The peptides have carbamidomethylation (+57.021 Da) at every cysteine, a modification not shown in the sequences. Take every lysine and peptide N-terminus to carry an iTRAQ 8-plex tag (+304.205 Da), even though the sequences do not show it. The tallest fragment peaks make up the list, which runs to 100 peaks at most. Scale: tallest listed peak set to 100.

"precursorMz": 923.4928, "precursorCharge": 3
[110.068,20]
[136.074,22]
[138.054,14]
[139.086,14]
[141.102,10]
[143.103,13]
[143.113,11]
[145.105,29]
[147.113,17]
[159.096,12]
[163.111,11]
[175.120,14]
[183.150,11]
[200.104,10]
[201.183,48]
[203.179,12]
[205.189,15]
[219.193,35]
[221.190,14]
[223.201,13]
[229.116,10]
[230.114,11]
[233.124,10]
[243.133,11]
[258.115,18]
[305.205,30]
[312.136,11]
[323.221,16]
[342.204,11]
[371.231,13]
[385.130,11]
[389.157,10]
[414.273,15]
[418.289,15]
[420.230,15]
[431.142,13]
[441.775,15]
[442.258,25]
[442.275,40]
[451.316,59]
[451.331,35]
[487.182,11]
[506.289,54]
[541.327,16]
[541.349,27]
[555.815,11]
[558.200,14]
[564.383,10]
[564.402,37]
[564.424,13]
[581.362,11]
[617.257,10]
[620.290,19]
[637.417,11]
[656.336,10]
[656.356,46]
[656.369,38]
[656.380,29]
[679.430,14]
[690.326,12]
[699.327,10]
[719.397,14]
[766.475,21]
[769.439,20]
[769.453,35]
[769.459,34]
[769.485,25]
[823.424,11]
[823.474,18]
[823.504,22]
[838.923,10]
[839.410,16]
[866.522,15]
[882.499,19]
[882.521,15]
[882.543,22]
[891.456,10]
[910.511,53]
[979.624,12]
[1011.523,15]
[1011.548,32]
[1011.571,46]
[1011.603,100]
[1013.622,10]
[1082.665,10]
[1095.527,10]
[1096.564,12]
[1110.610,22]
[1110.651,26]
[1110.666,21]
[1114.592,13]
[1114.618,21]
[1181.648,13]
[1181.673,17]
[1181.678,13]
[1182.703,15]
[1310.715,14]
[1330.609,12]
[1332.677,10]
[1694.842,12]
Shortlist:
1) HVDLLEVAQETDGFSGSDLK (prob. 99%)
Modifications: only the fixed ones
Theoretical neutral mass: 2767.4490 Da
Intensity explained: 30%
Backbone bonds with an ion: 15 of 19
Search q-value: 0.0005
Taxon: Felis catus
Neutral mass: 2767.457 Da
Marked peaks: [(451.316, "y1"), (564.402, "y2"), (679.430, "y3"), (766.475, "y4"), (823.474, "y5"), (910.511, "y6"), (1114.592, "y8"), (442.275, "b1"), (541.349, "b2"), (656.369, "b3"), (769.453, "b4"), (882.543, "b5"), (441.775, "b5++"), (1011.571, "b6"), (506.289, "b6++"), (1110.651, "b7"), (1181.678, "b8"), (1694.842, "b13-NH3"), (414.273, "a1"), (342.204, "DLL internal"), (110.068, "imm. H")]

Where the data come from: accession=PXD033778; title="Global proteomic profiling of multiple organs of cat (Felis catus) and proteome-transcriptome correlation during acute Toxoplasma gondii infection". Origin (species): Felis catus. Recorded for this sample: time: 7 days post-infection. enzyme=trypsin. Analysis was carried out on TripleTOF 5600.